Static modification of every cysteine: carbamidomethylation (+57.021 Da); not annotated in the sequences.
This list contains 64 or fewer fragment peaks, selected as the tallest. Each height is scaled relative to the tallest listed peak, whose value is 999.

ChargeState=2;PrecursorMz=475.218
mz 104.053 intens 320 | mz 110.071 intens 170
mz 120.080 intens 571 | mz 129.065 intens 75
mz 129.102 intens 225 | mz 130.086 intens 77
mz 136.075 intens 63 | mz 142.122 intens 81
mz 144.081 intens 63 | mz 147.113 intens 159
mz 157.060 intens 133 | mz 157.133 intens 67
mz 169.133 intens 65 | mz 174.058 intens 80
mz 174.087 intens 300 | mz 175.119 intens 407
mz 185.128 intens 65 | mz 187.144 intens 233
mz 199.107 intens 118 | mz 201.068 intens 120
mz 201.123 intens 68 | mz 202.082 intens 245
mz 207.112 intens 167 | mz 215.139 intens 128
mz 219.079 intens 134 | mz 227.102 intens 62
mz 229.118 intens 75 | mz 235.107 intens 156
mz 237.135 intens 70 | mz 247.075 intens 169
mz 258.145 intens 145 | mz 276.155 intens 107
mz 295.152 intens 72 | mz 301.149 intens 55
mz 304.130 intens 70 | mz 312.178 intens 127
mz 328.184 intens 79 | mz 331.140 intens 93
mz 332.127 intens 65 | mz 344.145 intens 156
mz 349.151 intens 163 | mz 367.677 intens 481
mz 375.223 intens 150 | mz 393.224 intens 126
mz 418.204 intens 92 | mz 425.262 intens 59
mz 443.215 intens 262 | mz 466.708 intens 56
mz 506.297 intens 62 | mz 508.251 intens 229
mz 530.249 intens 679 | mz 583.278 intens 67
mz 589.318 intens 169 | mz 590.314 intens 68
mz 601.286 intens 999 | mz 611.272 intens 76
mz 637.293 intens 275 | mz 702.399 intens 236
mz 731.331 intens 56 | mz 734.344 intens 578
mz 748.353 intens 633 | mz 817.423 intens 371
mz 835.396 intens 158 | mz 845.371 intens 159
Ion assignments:
y1 +R 175.119
y2 +H 312.178
y3 +M 443.215
y4 +S 530.249
y5 +A 601.286
y5++ 301.149
y6 +F 748.353
y7 +S 835.396
b2 +NS 202.082
b3 +F 349.151
y2-NH3 295.152
y5-H2O 583.278
y6-NH3 731.331
b3-H2O 331.140
b3-NH3 332.127
a2 174.087
parent-NH3++ 466.708
internal-SM-H2O 201.068
internal-SF-CO 207.112
internal-SM 219.079
internal-SF 235.107
M immonium 104.053
H immonium 110.071
F immonium 120.080
Ranked matches:
#1 NSFASMHR (prob. 0.99)
PTMs: none
Chemical formula: C39H60N14O12S
Theoretical neutral mass: 948.4236 Da
Share of listed intensity explained: 51%
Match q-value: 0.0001
Species: Homo sapiens
Neutral mass: 948.421 Da
Cleavage: one end was not made by the enzyme
Stretches of unproven order: none

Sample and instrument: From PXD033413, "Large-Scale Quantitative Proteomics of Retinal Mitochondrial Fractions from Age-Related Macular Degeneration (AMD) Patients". The analysed material came from Homo sapiens. The proteins were cleaved with trypsin. Analysis was carried out on Orbitrap Fusion Lumos.